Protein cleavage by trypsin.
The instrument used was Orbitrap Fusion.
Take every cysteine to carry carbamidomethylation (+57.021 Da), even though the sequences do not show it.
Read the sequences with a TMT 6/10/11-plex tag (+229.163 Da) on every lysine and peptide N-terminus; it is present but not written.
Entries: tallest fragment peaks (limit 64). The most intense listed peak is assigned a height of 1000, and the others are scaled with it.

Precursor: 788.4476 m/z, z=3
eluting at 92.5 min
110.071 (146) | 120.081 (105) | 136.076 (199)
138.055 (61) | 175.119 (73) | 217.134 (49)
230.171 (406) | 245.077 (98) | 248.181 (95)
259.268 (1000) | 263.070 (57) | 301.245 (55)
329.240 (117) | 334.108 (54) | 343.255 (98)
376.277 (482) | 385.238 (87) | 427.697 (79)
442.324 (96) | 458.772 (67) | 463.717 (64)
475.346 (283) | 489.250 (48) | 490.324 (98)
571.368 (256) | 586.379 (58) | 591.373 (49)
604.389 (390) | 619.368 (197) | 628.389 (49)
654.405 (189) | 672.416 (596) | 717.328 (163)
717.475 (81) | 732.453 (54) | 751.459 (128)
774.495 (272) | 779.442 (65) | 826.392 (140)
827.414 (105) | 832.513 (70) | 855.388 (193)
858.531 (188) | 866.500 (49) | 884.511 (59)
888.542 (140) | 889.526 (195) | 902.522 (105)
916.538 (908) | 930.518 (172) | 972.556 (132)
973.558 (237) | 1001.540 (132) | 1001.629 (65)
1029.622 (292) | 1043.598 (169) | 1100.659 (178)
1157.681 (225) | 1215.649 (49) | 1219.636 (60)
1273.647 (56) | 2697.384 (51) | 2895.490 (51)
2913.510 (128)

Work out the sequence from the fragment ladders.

Precursor: m/z 788.4476; charge: 3+; neutral mass: 2362.321 Da.

y ions: C-terminus first, starting mass water plus a proton (19.018):
y1 376.277: +357.259 = K(+229.16)
y2 475.346: +99.069 = V
y3 604.389: +129.043 = E
y4 717.475: +113.086 = L/I
y5 774.495: +57.020 = G
y6 889.526: +115.031 = D
Remaining mass between the last y ion and MH+: 1473.80 = a gap of unknown composition

Reading from the N-terminal end, the b series starts at a proton (1.007):
b1 329.240: +328.233 = V with the terminal +229.16
b2 442.324: +113.084 = L/I
b3 571.368: +129.044 = E
b4 672.416: +101.048 = T
b6 916.538: +244.122 = a gap that fits F + P, or L/I + M (order open)
b7 1029.622: +113.084 = L/I
b8 1100.659: +71.037 = A
b9 1157.681: +57.022 = G

b 1157.681 plus y 889.526 differs from the neutral mass plus two protons by 317.13 = a gap that fits M + W (order open)

Sequence with mass gaps: VLET[244.122]LAG[317.13]DGLEVK. Any L could be I.

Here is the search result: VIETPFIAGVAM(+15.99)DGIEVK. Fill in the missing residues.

Gap 244.122 -> PF (244.121)
Gap 317.13 -> VAM(+15.99) (317.141)
Calculated mass 2362.322 Da; observed 2362.321 Da.

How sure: 99%
Ions assigned: y1 376.277; y2 475.346; y3 604.389; y4 717.475; y5 774.495; y6 889.526; b1 329.240; b2 442.324; b3 571.368; b4 672.416; b6 916.538; b7 1029.622; b8 1100.659; b9 1157.681; y3-H2O 586.379; y7-CH4SO 972.556; y8-CH4SO 1043.598; b4-H2O 654.405; b5-H2O 751.459; a1 301.245; a6 888.542; a7 1001.629; int(M(+15.99)D) 263.070; int(AM(+15.99)D) 334.108; imm F 120.081; whole tag 230.171